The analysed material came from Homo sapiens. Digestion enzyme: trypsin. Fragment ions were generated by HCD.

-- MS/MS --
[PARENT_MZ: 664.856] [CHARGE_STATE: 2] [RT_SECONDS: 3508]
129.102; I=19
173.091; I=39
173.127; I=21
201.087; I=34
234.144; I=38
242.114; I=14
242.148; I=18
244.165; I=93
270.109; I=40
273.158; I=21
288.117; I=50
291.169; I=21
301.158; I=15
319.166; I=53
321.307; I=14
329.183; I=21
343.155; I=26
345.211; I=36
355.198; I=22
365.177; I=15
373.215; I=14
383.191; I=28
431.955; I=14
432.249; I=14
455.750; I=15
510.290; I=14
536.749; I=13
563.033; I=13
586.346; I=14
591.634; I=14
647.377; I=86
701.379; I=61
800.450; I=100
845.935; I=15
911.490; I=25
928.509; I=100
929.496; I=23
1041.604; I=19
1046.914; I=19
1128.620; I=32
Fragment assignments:
m/z 244.165: y2 +PK
m/z 345.211: y3 +T
m/z 586.346: y5 +QL
m/z 701.379: y6 +D
m/z 800.450: y7 +V
m/z 928.509: y8 +Q
m/z 1041.604: y9 +L
m/z 1128.620: y10 +S
m/z 201.087: b2 +EA
m/z 288.117: b3 +S
m/z 129.102: y1-H2O
m/z 911.490: y8-NH3
m/z 455.750: y8-H2O++
m/z 270.109: b3-H2O
m/z 383.191: b4-H2O
m/z 173.091: a2
m/z 242.148: int. LQ
m/z 329.183: int. SLQ
Peptide: EASLQVDQLTPK
Certainty: 99%
PTMs: none
Molecular formula: C57H97N15O21
Theoretical neutral mass: 1327.6983 Da
Source protein: Contactin-associated protein-like 4 (CNTNAP4, Q9C0A0)
Location: 887-898
Protein's organism: Homo sapiens